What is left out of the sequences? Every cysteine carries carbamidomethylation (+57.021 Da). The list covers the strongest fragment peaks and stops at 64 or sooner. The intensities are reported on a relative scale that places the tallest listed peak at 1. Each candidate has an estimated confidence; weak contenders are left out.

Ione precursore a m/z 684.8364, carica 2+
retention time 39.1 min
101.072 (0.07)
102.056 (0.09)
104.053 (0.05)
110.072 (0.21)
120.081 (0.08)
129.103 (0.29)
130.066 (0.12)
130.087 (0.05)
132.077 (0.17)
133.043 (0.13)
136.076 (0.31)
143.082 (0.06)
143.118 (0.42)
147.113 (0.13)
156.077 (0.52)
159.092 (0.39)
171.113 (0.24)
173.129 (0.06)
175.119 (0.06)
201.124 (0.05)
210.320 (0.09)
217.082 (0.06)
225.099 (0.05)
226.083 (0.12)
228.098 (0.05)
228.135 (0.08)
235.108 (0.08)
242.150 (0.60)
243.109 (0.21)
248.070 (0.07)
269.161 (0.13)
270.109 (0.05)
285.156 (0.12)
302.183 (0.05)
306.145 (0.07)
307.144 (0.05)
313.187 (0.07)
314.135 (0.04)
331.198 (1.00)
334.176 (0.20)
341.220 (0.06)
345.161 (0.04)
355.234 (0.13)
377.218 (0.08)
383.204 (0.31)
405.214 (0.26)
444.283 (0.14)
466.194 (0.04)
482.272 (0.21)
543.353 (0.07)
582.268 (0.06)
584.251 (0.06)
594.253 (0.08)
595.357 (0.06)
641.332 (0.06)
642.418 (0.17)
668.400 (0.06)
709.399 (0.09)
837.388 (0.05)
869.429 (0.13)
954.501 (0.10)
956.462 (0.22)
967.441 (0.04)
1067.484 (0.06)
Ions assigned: y1 (156.077); y2 (269.161); y3 (383.204); y4 (482.272); y5 (595.357); y6 (709.399); y7 (869.429); y8 (956.462); b2 (171.113); b3 (285.156); a2 (143.118); imm Q (101.072); imm H (110.072); imm C(cam) (133.043)
Peptide matches:
1) GLNQSCNLVNLH (near certain)
Formula: C56H93N19O19S; Calculated monoisotopic mass: 1367.6616 Da; Matched intensity: 31%; Bonds covered: 10 of 11; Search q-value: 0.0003; Protein: Uncharacterized protein LOC116296196 (LOC116296196, A0A6P8HXH3); Location: 57-68; Cleavage: one end was not made by the enzyme

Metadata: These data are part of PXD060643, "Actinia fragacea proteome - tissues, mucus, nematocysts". Species of origin: Actinia fragacea. Proteolytic enzyme: trypsin. Spectra from Q Exactive HF, fragmentation method HCD.